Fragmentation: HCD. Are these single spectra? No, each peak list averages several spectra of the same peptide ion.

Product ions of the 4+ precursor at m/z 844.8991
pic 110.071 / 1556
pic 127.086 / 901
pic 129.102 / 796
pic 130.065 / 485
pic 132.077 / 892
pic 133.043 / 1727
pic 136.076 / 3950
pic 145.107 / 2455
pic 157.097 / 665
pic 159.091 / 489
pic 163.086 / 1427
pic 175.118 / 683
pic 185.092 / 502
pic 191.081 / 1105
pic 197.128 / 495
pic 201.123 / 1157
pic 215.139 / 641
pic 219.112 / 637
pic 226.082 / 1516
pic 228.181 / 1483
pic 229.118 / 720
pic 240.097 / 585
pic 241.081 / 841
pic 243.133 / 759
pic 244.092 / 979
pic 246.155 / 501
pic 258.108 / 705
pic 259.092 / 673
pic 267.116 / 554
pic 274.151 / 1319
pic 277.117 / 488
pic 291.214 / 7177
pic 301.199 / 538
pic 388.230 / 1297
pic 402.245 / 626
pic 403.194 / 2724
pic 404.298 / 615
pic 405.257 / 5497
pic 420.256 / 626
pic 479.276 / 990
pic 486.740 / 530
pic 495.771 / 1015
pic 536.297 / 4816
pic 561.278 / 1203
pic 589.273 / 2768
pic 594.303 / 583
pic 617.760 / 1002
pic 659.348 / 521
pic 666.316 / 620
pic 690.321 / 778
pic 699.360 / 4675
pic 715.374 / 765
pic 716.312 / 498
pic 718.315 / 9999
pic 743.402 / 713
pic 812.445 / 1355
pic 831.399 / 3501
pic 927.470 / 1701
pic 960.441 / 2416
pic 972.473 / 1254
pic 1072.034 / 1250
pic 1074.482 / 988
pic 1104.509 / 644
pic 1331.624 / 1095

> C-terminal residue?
K (lysine).

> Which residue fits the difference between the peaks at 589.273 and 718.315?
It works out to 129.042, which fits glutamate (E) (residue mass 129.043).

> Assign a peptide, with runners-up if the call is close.
[iTRAQ4plex]-EEWEIENC[Carbamidomethyl]PSEEK[iTRAQ4plex]QEMIDIYMNK[iTRAQ4plex], almost certain, 99%

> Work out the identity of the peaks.
b4	718.32
y1	291.21
y2	405.26
y3	536.30
y4	699.36
imm. Y	136.08
b5	831.40
b3	589.27
b2	403.19
whole tag	145.11
b6	960.44
imm. C(cam)	133.04
y6	927.47
int. EN-H2O	226.08
y5	812.45
b1	274.15
y2-NH3	388.23
y15²⁺	1072.03
a3	561.28
int. ID-CO	201.12
b7	1074.48
int. EN	244.09
int. EE-H2O	241.08
a4	690.32
int. PSEEK[iTRAQ4plex]	715.37
int. EI	243.13
int. ID	229.12
int. QE	258.11
int. EE	259.09
int. PS-CO	157.10
int. EI-CO	215.14
int. EK[iTRAQ4plex]	402.25
int. QE-H2O	240.10
int. EEK[iTRAQ4plex]Q	659.35
int. PS	185.09
a1	246.16
imm. W	159.09

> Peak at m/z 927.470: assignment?
m/z 927.470, ion y6, the last 6 residues (DIYMNK), charge 1+.

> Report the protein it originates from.
Vacuolar iron transporter (VIT, Q8I5I0), residues 113 to 135.

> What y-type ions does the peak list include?
y1, y2, y3, y4, y5, y6 and y15.